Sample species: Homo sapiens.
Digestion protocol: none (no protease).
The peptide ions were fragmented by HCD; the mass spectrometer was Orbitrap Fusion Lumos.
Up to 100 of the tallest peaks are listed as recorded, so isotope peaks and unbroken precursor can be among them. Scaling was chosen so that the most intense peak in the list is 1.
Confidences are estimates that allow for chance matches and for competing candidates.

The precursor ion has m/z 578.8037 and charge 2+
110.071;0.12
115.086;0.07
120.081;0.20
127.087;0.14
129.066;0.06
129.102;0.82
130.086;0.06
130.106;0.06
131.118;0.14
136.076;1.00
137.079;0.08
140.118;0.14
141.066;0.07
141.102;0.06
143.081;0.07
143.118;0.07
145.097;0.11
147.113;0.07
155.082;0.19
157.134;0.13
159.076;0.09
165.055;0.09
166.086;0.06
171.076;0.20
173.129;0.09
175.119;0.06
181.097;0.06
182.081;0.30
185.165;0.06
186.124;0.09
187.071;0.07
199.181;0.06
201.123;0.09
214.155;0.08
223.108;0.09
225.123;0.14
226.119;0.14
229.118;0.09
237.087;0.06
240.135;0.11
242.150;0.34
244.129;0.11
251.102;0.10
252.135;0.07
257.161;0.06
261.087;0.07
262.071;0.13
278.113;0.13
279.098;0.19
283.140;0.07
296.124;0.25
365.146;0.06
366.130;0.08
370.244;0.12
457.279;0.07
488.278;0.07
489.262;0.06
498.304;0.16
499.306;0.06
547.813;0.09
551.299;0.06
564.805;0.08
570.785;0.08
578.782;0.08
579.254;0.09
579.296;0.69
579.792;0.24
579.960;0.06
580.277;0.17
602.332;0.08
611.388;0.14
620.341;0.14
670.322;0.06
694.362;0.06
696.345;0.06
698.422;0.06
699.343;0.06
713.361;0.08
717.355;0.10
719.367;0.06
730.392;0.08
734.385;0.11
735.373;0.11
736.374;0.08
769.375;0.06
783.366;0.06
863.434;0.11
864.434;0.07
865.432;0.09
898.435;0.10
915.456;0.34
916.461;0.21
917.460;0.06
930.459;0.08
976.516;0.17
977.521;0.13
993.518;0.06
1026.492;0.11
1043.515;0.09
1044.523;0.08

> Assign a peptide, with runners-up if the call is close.
IQKQISYNY, probability 0.99

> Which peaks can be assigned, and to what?
| m/z | ion |
|---|---|
| 136.076 | Imm-Y |
| 137.079 | Imm-Y iso1 |
| 182.081 | y1 |
| 214.155 | a2 |
| 225.123 | b2-NH3 |
| 242.150 | b2 |
| 278.113 | y2-H2O |
| 279.098 | y2-NH3 |
| 296.124 | y2 |
| 365.146 | int. SYN |
| 370.244 | b3 |
| 457.279 | int. KQIS |
| 498.304 | b4 |
| 499.306 | b4 iso1 |
| 611.388 | b5 |
| 698.422 | b6 |
| 898.435 | y7-NH3 |
| 915.456 | y7 |
| 916.461 | y7 iso1 |
| 917.460 | y7 iso2 |
| 1026.492 | y8-NH3 |
| 1043.515 | y8 |
| 1044.523 | y8 iso1 |

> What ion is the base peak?
The peak at m/z 136.076 belongs to Imm-Y, i.e. the immonium ion of tyrosine.